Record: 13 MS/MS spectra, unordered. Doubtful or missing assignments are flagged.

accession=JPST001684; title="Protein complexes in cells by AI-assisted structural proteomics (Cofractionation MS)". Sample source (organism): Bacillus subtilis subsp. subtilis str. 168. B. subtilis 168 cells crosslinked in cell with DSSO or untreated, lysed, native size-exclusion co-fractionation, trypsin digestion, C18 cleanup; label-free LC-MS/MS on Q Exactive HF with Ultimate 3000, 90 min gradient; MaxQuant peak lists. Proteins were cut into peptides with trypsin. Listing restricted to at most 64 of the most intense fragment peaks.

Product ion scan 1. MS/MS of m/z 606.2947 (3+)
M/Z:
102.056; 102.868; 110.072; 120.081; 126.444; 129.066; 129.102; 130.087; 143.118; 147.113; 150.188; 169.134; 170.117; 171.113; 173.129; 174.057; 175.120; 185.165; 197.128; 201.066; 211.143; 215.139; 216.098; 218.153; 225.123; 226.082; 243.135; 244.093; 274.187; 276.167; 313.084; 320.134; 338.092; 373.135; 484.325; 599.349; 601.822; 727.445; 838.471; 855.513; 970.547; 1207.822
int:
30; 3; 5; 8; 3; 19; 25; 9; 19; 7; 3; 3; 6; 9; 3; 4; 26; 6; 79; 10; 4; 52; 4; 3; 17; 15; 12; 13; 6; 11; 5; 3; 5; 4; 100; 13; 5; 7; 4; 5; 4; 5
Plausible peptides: not identified

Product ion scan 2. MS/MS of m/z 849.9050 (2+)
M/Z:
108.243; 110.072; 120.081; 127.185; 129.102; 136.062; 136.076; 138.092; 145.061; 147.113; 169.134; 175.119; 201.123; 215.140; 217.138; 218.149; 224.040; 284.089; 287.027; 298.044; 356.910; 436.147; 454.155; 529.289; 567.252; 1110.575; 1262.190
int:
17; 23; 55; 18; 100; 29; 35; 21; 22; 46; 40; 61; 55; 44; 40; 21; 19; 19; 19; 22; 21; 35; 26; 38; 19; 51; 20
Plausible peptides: no peptide assigned

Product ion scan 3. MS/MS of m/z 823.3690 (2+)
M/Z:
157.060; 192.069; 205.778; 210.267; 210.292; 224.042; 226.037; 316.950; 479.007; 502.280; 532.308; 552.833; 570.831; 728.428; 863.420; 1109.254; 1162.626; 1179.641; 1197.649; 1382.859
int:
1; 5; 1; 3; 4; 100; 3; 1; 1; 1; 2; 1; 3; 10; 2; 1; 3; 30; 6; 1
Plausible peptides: no reliable match

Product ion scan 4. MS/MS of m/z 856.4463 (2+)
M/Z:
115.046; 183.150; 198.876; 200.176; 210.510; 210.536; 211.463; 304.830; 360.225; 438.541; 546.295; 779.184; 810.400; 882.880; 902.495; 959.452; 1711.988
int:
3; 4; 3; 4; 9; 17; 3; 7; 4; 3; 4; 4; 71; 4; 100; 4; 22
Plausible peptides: no confident match

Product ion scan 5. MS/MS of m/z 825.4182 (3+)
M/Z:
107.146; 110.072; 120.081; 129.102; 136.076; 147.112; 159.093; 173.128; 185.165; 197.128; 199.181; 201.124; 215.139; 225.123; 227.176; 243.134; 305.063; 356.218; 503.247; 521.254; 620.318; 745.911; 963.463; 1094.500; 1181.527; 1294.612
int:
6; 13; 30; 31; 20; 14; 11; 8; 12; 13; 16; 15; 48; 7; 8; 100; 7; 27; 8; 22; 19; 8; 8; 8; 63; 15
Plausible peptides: unknown

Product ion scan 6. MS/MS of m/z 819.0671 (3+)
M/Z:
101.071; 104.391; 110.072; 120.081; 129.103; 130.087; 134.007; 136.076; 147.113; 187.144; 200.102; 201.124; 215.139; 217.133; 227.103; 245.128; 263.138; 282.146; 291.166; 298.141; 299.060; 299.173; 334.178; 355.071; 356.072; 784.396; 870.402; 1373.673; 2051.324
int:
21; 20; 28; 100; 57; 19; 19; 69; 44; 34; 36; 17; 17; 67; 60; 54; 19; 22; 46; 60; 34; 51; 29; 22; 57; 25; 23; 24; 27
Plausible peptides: unknown

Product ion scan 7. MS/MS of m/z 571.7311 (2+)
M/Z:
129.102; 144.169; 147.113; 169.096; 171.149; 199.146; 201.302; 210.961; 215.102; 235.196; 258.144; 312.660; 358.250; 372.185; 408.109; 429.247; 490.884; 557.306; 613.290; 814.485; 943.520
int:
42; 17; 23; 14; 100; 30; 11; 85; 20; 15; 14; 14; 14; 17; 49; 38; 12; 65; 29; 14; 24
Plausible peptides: not identified

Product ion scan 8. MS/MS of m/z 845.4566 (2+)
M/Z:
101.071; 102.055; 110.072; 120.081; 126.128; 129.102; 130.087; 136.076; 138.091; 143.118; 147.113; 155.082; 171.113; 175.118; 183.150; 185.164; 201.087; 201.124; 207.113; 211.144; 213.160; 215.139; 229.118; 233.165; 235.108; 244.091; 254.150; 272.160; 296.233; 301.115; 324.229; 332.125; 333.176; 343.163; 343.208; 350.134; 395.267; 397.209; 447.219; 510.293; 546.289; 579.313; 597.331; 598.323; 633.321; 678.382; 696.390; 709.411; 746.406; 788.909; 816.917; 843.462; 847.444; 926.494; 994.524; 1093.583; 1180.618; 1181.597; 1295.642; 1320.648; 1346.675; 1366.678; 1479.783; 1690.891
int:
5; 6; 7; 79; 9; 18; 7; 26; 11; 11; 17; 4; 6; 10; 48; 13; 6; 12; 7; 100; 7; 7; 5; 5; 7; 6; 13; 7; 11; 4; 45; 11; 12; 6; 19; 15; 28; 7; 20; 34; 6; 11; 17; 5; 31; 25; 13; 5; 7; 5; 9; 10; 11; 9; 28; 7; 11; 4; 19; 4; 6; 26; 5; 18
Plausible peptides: unassigned

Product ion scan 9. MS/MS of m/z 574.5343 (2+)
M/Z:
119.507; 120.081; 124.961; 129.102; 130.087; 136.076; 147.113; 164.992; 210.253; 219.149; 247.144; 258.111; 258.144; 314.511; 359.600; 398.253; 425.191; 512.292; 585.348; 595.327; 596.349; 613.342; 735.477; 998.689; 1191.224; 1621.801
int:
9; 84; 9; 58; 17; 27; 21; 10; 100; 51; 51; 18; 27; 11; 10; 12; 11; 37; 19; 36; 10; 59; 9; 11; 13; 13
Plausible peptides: no confident match

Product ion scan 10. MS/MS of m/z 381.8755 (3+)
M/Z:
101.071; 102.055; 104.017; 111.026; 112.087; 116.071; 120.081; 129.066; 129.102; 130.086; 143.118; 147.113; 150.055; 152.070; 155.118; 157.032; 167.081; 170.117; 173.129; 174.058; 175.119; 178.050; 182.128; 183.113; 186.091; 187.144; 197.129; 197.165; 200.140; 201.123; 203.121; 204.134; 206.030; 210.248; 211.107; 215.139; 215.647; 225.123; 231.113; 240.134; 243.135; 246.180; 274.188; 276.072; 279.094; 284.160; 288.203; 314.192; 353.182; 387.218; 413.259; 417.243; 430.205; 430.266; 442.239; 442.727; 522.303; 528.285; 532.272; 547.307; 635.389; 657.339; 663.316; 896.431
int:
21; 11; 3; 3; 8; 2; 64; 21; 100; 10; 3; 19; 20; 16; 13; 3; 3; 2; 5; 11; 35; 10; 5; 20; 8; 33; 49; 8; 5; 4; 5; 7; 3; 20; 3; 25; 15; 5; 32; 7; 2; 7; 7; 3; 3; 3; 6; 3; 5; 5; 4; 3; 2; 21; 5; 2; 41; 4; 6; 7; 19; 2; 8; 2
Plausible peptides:
* GAGAINKADAAGK [65%]
* EIQVEDVRR [15%]
Fragment assignments for the first candidate: 101.071: a2 | 129.066: b2 | 129.102: y1-H2O | 130.086: y1-NH3 | 147.113: y1 | 186.091: b3 | 204.134: y2 | 532.272: y6

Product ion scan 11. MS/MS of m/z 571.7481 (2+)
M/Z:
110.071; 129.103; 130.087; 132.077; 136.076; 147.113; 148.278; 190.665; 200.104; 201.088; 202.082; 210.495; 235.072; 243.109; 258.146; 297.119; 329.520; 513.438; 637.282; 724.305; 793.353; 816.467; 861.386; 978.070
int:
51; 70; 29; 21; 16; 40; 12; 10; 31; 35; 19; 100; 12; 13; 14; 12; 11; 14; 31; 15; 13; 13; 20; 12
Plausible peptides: not identified

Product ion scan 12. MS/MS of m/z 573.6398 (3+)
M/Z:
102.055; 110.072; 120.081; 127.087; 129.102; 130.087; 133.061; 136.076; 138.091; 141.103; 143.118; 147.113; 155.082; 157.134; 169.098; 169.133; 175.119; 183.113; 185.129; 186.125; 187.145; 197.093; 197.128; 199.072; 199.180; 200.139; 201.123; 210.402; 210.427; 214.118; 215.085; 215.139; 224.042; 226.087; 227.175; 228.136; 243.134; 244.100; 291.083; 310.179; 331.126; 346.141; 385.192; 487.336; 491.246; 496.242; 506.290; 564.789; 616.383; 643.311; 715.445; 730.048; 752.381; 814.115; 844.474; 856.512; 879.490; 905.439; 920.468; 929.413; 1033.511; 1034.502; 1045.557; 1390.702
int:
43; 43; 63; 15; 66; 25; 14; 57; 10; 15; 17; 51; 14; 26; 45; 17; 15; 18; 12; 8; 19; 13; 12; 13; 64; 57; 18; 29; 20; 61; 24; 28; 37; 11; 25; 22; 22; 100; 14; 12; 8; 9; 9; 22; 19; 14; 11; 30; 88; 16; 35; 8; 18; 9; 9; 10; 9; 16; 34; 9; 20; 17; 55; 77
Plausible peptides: no confident match

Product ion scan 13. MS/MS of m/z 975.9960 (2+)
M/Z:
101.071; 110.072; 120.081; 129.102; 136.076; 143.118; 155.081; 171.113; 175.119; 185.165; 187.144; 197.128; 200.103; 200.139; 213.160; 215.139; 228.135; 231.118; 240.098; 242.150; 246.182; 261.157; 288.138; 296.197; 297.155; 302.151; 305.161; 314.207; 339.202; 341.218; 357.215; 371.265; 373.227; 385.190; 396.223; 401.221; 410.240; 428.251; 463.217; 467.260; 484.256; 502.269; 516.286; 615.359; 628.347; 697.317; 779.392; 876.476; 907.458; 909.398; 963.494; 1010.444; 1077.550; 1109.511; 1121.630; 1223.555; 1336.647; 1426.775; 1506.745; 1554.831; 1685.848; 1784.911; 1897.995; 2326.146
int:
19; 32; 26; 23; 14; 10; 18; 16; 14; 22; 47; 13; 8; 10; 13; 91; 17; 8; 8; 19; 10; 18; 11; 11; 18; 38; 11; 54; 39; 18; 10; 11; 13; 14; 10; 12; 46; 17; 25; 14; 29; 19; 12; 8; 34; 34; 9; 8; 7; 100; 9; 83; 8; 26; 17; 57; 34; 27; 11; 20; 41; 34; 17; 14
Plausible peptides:
* TLVMGILNVTPDSFSDGGK [99%]
Fragment assignments: 120.081: immonium F | 129.102: y1-H2O | 143.118: GI-CO internal | 171.113: GI internal | 185.165: LV-CO internal | 187.144: a2 | 197.128: b2-H2O | 200.139: LN-CO internal | 213.160: LV internal | 215.139: b2 | 228.135: LN internal | 231.118: VM internal | 261.157: y3 | 288.138: VMG internal | 296.197: b3-H2O | 314.207: b3 | 341.218: ILN internal | 401.221: LVMG internal | 428.251: LNVT internal | 463.217: y5 | 484.256: b5-H2O | 502.269: b5 | 615.359: b6 | 697.317: y7 | 909.398: y9 | 1010.444: y10 | 1109.511: y11 | 1121.630: b11-H2O | 1223.555: y12 | 1336.647: y13 | 1506.745: y15